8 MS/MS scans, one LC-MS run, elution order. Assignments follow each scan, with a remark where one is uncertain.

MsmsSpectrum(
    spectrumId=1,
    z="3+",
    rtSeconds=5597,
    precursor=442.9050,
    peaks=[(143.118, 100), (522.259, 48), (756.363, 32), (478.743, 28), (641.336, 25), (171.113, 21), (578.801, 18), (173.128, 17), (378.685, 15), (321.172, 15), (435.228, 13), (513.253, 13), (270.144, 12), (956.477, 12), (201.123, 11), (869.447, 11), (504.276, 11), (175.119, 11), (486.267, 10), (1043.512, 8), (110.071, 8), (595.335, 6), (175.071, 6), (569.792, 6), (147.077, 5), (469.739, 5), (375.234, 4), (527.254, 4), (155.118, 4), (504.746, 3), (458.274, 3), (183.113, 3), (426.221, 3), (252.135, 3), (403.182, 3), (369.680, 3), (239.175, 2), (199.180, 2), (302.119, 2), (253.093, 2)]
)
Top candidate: GLLSSLDHT(+27.99)SIR [85%]; alternatively GLLSSLDHTS(+27.99)IR [5%]
Fragment ions (first sequence):
143.118 a2
522.259 y9^2+
756.363 y6
478.743 y8^2+
641.336 y5
171.113 b2
578.801 y10^2+
173.128 int(LS-CO)
378.685 y6^2+
321.172 y5^2+
435.228 y7^2+
513.253 y9-H2O^2+
956.477 y8
201.123 int(LS)
869.447 y7
504.276 y4
175.119 y1
486.267 y4-H2O
1043.512 y9
110.071 immonium H
175.071 int(SS)
569.792 y10-H2O^2+
147.077 int(SS-CO)
469.739 y8-H2O^2+
375.234 y3
183.113 int(LS-H2O)
426.221 y7-H2O^2+
403.182 int(SSLD)
369.680 y6-H2O^2+
253.093 int(DH)

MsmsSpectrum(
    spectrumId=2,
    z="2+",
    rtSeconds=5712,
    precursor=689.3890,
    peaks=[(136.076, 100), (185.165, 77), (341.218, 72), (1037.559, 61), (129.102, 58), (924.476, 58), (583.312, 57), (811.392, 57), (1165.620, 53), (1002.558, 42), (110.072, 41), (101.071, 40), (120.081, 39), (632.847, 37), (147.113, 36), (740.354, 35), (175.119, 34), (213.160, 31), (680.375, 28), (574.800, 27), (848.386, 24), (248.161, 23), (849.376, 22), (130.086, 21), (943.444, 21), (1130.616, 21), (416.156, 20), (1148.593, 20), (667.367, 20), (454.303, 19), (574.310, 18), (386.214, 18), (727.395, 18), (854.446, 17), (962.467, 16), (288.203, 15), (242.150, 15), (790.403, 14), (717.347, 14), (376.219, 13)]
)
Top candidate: IVQLLAGVADQTK with a sodium ion in place of a proton (+21.982 Da); the site is not settled [90%]
Fragment ions:
185.165 a2
341.218 b3
1037.559 y10
129.102 y1-H2O
924.476 y9
583.312 y11^2+
811.392 y8
1165.620 y11
1002.558 b10
101.071 immonium Q
632.847 y12^2+
147.113 y1
740.354 y7
213.160 b2
574.800 y11-NH3^2+
248.161 y2
130.086 y1-NH3
1130.616 b11
1148.593 y11-NH3
454.303 b4
574.310 y11-H2O^2+
242.150 int(QL)
376.219 y3

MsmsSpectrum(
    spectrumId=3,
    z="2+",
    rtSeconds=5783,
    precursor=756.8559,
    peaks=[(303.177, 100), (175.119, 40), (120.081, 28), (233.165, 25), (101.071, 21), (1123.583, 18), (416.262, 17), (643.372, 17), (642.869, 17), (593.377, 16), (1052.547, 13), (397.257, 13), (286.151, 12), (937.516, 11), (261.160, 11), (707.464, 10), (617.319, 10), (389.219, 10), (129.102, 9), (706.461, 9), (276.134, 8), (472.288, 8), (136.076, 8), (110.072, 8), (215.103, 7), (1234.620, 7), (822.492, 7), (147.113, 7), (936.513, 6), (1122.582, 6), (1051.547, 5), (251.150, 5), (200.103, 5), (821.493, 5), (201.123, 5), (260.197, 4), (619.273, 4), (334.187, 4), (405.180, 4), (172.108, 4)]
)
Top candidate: VDISM(+15.99)GLVDC(+47.98)IQR [35%]
Fragment ions:
303.177 y2
175.119 y1
101.071 immonium Q
416.262 y3
286.151 y2-NH3
215.103 b2
619.273 b6
405.180 int(ISM(+15.99)G)

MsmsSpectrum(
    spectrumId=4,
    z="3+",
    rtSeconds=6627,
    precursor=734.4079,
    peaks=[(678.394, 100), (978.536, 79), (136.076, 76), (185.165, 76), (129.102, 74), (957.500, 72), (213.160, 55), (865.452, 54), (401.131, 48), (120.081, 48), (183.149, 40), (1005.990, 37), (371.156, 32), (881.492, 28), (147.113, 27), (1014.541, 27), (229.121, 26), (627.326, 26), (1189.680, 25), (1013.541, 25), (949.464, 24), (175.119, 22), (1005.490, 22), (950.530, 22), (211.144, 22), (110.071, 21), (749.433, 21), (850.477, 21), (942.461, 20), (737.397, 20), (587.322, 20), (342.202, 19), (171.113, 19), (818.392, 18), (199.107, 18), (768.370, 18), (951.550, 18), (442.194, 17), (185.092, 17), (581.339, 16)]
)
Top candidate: (+27.99)-QLVRPDQLPIYTAPPLHSK [60%]
Fragment ions:
678.394 y6
978.536 b8
136.076 immonium Y
129.102 y1-H2O
865.452 b7
147.113 y1
1014.541 y9 isotope
1013.541 y9
110.071 immonium H
749.433 y7
850.477 y8
737.397 b6
581.339 y5

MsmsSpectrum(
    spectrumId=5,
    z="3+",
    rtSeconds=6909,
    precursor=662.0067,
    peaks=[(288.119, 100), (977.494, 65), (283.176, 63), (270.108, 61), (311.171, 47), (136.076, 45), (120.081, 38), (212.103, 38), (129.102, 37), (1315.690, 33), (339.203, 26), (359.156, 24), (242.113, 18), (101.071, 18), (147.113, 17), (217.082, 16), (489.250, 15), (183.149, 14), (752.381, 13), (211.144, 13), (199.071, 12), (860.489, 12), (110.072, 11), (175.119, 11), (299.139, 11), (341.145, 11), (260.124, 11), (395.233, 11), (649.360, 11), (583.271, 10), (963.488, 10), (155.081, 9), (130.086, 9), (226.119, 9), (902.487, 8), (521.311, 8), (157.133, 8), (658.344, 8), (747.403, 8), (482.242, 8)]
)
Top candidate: (+27.99)-TSAAPGGVPLQPQDLEFTK [25%]; alternatively TS(+27.99)AAPGGVPLQPQDLEFTK [10%]; alternatively T(+27.99)SAAPGGVPLQPQDLEFTK [5%]
Fragment ions (first sequence):
288.119 b3
977.494 y8
270.108 b3-H2O
311.171 int(PGGV)
120.081 immonium F
212.103 int(PGG)
129.102 y1-H2O
1315.690 y11
339.203 int(PLQ)
359.156 b4
101.071 immonium Q
147.113 y1
217.082 b2
489.250 y8^2+
183.149 int(PL-CO)
752.381 y6
211.144 int(PL)
199.071 b2-H2O
341.145 b4-H2O
260.124 a3
395.233 y3
583.271 int(PQDLE)
155.081 int(PG)
130.086 y1-NH3
226.119 int(QP)
521.311 int(PGGVPL)
658.344 y11^2+

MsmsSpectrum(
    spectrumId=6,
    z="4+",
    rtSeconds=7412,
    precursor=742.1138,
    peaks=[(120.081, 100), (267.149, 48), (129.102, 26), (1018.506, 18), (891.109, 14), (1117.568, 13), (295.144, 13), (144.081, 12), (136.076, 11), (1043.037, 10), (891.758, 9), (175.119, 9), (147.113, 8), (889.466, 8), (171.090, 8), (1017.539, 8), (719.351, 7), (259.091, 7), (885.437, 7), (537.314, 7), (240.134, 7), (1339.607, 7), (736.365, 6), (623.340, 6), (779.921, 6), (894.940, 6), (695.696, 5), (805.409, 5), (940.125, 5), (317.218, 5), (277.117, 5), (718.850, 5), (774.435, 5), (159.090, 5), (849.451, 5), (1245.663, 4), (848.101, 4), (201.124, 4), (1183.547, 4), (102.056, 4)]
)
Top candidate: FFEEVNDPAKN(+0.98)DALEKVEDDTLQGLK [90%]
Fragment ions:
120.081 immonium F
267.149 a2
129.102 y1-H2O
1018.506 y9
891.109 y24^3+
1117.568 y10
295.144 b2
1043.037 y19^2+
147.113 y1
889.466 y8
259.091 int(EE)
623.340 y11^2+
779.921 y14^2+
894.940 y16^2+
695.696 y19^3+
940.125 y25^3+
317.218 y3
277.117 int(FE)
774.435 y7
1245.663 y11
102.056 immonium E

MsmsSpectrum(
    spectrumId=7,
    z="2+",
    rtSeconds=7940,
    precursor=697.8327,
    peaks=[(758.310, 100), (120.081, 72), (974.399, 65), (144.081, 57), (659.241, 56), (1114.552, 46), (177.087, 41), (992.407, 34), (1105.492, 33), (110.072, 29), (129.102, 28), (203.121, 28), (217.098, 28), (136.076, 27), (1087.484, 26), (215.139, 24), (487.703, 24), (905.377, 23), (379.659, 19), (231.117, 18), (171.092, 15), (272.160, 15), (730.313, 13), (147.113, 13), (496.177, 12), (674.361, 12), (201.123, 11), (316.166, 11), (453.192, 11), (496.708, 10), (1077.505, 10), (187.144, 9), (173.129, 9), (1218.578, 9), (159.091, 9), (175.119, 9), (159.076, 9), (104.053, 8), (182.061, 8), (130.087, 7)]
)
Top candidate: HGGEDYVFSLLTG [99%]
Fragment ions:
758.310 b7
120.081 immonium F
974.399 b9-H2O
659.241 b6
177.087 y2
992.407 b9
1105.492 b10
110.072 immonium H
136.076 immonium Y
1087.484 b10-H2O
215.139 int(LT)
487.703 b9-H2O^2+
905.377 b8
379.659 b7^2+
272.160 y3-H2O
730.313 a7
496.177 b5
201.123 int(SL)
453.192 b8^2+
496.708 b9^2+
1077.505 a10
187.144 int(LT-CO)
173.129 int(SL-CO)
1218.578 b11
159.076 y2-H2O

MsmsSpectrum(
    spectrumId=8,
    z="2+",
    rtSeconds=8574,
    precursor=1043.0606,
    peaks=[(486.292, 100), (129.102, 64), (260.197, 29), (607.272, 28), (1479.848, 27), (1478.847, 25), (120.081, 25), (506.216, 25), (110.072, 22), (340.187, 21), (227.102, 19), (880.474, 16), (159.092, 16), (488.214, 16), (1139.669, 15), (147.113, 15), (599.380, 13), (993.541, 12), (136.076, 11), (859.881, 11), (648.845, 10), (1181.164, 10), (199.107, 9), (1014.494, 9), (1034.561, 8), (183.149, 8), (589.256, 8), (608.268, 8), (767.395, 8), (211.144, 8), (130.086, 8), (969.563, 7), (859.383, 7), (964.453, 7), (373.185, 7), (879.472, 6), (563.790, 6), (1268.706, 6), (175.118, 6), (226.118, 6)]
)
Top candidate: (+27.99)-SFKDTPLEGLEQLLPELK [75%]; alternatively S(+27.99)FKDTPLEGLEQLLPELK [10%]
Fragment ions (first sequence):
486.292 y4
129.102 y1-H2O
260.197 y2
607.272 b5
1479.848 y13 isotope
1478.847 y13
120.081 immonium F
340.187 int(PLE)
227.102 int(PE)
488.214 b4-H2O
1139.669 y10
147.113 y1
599.380 y5
199.107 int(TP)
183.149 int(PL-CO)
589.256 b5-H2O
211.144 int(PL)
130.086 y1-NH3
969.563 y8
373.185 b3-H2O
1268.706 y11

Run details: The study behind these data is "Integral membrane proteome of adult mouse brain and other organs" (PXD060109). This sample is of Mus musculus origin. Experimental condition: genotype: wild type; material: heart; extract: integral membrane fraction (carbonate-extracted); time: adult. Proteins were proteolysed with trypsin.